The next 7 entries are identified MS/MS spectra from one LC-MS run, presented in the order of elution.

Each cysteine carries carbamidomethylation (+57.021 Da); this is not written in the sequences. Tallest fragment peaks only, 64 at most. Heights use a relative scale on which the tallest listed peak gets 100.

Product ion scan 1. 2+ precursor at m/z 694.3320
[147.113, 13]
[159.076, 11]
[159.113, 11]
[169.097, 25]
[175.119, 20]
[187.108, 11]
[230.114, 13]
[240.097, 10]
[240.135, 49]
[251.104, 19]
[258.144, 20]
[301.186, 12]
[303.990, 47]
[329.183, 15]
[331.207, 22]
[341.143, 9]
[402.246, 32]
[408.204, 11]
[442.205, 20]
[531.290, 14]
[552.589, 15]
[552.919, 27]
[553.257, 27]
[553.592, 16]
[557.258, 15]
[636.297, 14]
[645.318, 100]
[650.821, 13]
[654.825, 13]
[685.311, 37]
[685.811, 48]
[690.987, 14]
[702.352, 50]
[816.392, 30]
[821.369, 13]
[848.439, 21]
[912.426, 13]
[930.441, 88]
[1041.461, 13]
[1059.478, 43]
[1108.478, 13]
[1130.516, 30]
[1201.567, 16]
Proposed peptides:
1. VSAAENNGNEAGVR | confident
Order not shown by the fragments: V1-S2, G8-N9, G12-V13
Fragment ions: 930.441: y9+; 702.352: y7+; 240.135: b3-H2O+; 685.811: prec-NH3++; 1059.478: y10+; 402.246: y4+; 816.392: y8+; 1130.516: y11+; 169.097: b2-H2O+; 331.207: y3+; 175.119: y1+; 258.144: b3+; 1201.567: y12+; 329.183: b4+; 557.258: y11-NH3++; 531.290: y5+; 912.426: y9-H2O+; 230.114: internal SAA; 1041.461: y10-H2O+; 301.186: a4+; 187.108: b2+; 159.113: a2+; 159.076: internal SA

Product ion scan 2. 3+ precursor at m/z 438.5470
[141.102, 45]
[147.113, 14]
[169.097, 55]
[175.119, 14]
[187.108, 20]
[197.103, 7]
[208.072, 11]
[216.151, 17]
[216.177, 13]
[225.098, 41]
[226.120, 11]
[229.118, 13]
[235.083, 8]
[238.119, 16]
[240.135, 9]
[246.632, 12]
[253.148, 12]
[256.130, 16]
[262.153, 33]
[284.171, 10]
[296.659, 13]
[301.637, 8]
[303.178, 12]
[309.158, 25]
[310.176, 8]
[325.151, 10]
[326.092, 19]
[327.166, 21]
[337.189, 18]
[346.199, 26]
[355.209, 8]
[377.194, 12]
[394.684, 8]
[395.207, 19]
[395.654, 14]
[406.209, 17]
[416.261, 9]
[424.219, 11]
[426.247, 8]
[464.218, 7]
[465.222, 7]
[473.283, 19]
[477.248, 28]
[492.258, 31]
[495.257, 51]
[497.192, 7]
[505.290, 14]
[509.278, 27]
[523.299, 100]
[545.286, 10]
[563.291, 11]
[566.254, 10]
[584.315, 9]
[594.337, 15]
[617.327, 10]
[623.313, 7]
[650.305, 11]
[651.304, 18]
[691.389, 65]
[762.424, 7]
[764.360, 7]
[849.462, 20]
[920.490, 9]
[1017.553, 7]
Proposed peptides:
1. ALHEDM[Oxidation]QGLQR | fairly confident
Protein's organism: Bos taurus; Order not shown by the fragments: A1-E4, M6-Q7
Fragment ions: 473.283: y4+; 175.119: y1+; 303.178: y2+; 226.120: b4++; 566.254: b5+; 416.261: y3+; 584.315: y5-NH3+
Likely interfering peptide: GAPAPASAPAPAAHK, charge 3, m/z 438.57; its peaks: 147.113: y1+; 284.171: y2+; 355.209: y3+; 426.247: y4+; 523.299: y5+; 594.337: y6+; 623.313: b8+; 691.389: y7+; 762.424: y8+; 849.462: y9+; 920.490: y10+; 1017.553: y11+

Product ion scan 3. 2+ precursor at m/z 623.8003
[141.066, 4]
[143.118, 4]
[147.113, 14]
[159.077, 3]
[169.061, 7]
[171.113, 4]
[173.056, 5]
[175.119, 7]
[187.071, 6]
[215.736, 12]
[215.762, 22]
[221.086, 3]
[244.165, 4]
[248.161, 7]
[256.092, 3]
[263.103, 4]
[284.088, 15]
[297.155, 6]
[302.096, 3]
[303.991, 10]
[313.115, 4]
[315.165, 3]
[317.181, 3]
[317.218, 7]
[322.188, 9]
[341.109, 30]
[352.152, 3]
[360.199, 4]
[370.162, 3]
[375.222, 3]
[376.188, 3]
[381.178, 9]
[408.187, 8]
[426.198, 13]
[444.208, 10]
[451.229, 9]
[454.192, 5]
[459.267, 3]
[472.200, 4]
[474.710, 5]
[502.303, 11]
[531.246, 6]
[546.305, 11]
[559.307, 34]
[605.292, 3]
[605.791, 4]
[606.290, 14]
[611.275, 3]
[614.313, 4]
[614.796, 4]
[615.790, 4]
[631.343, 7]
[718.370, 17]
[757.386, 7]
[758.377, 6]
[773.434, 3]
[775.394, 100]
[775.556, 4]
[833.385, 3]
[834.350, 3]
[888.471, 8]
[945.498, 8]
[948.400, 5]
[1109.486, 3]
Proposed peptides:
1. EGDGLGSEGQGIK | confident
Protein's organism: Bos taurus; Order not shown by the fragments: E1-G2, G9-Q10, G11-I12
Fragment ions: 775.394: y8+; 341.109: b4-H2O+; 718.370: y7+; 284.088: b3-H2O+; 147.113: y1+; 502.303: y5+; 444.208: a5+; 945.498: y10+; 888.471: y9+; 631.343: y6+; 757.386: y8-H2O+; 317.218: y3+; 169.061: b2-H2O+; 758.377: y8-NH3+; 187.071: b2+; 173.056: internal GD; 454.192: b5-H2O+; 614.796: prec-H2O++; 143.118: internal GL-CO; 614.313: y6-NH3+; 472.200: b5+; 171.113: internal GL; 302.096: b3+; 315.165: internal GLGS; 159.077: a2+

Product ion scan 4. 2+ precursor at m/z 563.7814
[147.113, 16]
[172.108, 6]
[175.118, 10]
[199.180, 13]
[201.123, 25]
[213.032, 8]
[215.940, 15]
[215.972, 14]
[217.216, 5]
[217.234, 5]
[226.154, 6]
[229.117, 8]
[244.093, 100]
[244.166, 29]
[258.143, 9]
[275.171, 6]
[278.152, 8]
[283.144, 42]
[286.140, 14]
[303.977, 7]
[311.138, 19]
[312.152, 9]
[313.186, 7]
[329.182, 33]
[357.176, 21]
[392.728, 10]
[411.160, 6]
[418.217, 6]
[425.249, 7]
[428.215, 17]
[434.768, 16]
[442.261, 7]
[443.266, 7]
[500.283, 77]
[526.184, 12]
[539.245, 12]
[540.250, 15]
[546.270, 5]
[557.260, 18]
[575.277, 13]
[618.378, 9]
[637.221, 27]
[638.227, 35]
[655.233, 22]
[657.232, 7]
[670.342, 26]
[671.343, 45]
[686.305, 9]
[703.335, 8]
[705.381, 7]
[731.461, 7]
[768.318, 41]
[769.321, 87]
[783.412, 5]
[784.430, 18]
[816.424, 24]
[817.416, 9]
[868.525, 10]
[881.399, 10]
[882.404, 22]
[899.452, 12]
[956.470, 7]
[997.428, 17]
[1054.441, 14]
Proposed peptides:
1. YFLQANDQK | fairly confident
Protein's organism: Bos taurus; Order not shown by the fragments: Y1-F2, A5-D7
Fragment ions: 283.144: a2+; 816.424: y7+; 311.138: b2+; 147.113: y1+; 575.277: y5+; 258.143: y2-NH3+; 686.305: y6-NH3+; 703.335: y6+; 275.171: y2+

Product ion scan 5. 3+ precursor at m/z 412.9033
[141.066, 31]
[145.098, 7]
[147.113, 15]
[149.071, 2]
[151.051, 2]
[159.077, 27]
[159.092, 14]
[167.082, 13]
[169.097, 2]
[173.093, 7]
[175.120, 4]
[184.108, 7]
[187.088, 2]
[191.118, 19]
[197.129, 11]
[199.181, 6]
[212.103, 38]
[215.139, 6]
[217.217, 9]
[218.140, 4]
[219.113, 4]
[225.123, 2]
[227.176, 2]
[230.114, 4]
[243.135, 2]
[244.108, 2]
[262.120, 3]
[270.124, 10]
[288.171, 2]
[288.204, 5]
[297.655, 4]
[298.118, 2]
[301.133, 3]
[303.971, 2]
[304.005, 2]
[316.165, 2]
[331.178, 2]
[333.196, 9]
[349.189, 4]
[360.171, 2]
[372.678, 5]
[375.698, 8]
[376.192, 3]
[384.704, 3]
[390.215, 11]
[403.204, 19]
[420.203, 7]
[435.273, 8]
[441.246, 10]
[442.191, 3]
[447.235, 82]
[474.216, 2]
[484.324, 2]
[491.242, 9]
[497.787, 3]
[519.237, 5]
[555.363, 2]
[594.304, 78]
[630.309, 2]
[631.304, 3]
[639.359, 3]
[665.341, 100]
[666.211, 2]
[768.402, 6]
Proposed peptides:
1. ELLIENHQLK | fairly confident
Protein's organism: Bos taurus; Order not shown by the fragments: E1-L2, N6-L9
Fragment ions: 147.113: y1+; 441.246: y7++; 375.698: y6-H2O++; 215.139: a2+; 768.402: y6+; 497.787: y8++; 639.359: y5+; 384.704: y6++; 376.192: y6-NH3++; 225.123: b2-H2O+; 243.135: b2+
Likely interfering peptide: GTAFGGWK, charge 2, m/z 412.21; its peaks: 159.077: b2+; 230.114: b3+; 333.196: y2+; 390.215: y3+; 447.235: y4+; 594.304: y5+; 665.341: y6+

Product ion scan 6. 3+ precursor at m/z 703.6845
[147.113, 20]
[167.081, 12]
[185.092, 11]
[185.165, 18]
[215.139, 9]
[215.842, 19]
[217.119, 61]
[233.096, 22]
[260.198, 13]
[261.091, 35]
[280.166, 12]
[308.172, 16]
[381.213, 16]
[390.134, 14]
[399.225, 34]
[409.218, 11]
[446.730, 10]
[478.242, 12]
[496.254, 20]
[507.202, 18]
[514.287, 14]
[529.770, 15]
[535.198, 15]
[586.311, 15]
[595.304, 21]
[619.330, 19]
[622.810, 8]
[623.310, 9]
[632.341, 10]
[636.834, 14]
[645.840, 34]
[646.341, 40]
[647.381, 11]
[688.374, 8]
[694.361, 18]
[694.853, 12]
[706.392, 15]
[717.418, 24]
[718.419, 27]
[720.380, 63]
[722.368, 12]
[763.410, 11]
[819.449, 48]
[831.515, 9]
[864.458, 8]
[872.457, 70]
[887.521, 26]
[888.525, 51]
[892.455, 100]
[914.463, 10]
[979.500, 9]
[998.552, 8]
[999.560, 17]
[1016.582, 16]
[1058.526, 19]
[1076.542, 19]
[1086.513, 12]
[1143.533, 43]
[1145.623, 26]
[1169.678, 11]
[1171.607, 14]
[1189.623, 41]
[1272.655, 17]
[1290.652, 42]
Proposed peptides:
1. IVDRIDSDGDGFVTTEELK | fairly confident
Protein's organism: Bos taurus; Order not shown by the fragments: I1-D8, G9-D10, T15-E17
Fragment ions: 720.380: y6+; 819.449: y7+; 1143.533: b11+; 147.113: y1+; 619.330: y5+; 185.165: a2+; 260.198: y2+; 1086.513: b10+; 914.463: b8+
Likely interfering peptide: GIHTSPLGEPSLTP, charge 2, m/z 703.37; its peaks: 217.119: y2+; 308.172: b3+; 409.218: b4+; 496.254: b5+; 514.287: y5+; 706.392: b7+; 763.410: b8+; 892.455: b9+; 1076.542: b11+; 1189.623: b12+

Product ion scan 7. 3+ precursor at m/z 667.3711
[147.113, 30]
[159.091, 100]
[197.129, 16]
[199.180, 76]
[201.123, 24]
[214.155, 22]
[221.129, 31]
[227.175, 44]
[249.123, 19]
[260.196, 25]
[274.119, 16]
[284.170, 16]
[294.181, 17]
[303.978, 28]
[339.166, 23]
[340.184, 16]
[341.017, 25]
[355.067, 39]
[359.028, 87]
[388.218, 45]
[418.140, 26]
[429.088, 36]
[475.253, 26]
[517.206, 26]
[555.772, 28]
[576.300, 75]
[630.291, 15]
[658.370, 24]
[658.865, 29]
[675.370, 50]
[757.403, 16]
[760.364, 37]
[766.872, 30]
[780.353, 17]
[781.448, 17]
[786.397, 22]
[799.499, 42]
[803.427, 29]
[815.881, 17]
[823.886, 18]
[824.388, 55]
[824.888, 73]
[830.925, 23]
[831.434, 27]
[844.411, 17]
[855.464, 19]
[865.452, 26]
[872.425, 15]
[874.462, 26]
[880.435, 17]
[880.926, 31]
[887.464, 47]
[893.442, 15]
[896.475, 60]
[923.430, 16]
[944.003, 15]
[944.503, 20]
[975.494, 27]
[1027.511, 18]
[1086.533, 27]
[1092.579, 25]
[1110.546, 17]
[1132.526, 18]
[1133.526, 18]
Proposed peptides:
1. ILLM[Oxidation]DLNKEDPTVLELK | fairly confident
Protein's organism: Bos taurus; Order not shown by the fragments: D5-D10, P11-E15
Fragment ions: 199.180: a2+; 887.464: y15++; 227.175: b2+; 799.499: y7+; 147.113: y1+; 831.434: y14++ isotope; 260.196: y2+; 830.925: y14++; 944.503: y16++ isotope; 855.464: y15-CH4SO++; 757.403: y13++; 944.003: y16++
Likely interfering peptide: IPEISIQDMTAQVTSPSGK, charge 3, m/z 668.01; its peaks: 340.184: b3+; 388.218: y4+; 475.253: y5+; 576.300: y6+; 675.370: y7+; 781.448: b7+; 803.427: y8+; 874.462: y9+; 896.475: b8+; 1027.511: b9+

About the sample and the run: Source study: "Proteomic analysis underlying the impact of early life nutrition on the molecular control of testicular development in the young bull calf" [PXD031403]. The sample material stems from Bos taurus. Holstein bull calves were fed a high or moderate plane of nutrition for the first 12 weeks of life. Testes parenchyma proteomes were compared to see how early life nutrition affects testicular development. Conditions of this sample: material: testes parenchyma. The protease here was trypsin. Recorded with HCD fragmentation (instrument: Q Exactive).